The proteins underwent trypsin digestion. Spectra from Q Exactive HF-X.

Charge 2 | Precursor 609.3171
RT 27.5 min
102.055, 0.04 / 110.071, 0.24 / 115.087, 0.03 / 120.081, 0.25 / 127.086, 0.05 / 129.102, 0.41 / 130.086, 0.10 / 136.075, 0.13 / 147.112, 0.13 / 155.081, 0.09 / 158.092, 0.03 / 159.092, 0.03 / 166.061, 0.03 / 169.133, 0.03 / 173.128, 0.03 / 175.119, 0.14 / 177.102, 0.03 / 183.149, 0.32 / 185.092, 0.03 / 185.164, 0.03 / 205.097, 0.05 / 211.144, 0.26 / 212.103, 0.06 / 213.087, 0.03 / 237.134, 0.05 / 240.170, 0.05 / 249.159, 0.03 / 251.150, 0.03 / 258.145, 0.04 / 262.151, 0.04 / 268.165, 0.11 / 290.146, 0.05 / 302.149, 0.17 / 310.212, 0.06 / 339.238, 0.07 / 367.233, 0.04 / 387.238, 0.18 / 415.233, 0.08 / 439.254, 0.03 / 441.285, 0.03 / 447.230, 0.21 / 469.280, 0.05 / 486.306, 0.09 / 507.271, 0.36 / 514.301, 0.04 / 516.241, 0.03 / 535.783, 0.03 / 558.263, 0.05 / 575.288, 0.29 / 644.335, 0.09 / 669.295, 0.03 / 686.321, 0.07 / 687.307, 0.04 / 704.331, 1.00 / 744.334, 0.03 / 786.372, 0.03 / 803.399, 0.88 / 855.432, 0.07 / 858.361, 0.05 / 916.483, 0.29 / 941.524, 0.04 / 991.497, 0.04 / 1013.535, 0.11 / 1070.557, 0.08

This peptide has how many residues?
The peptide is 11 residues long.

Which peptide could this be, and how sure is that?
FGPLVEQGQSR (secure)

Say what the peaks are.
102.055: immonium E
120.081: immonium F
127.086: internal GP-CO
155.081: internal GP
158.092: y_1-NH3+
175.119: y_1+
177.102: a_2+
183.149: internal PL-CO
205.097: b_2+
211.144: internal PL
262.151: y_2+
268.165: internal GPL
302.149: b_3+
310.212: internal PLV
367.233: internal GPLV
387.238: a_4+
415.233: b_4+
439.254: internal PLVE
447.230: y_4+
486.306: a_5+
507.271: y_9++
514.301: b_5+
535.783: y_10++
558.263: y_5-NH3+
575.288: y_5+
686.321: y_6-H2O+
687.307: y_6-NH3+
704.331: y_6+
786.372: y_7-NH3+
803.399: y_7+
916.483: y_8+
1013.535: y_9+
1070.557: y_10+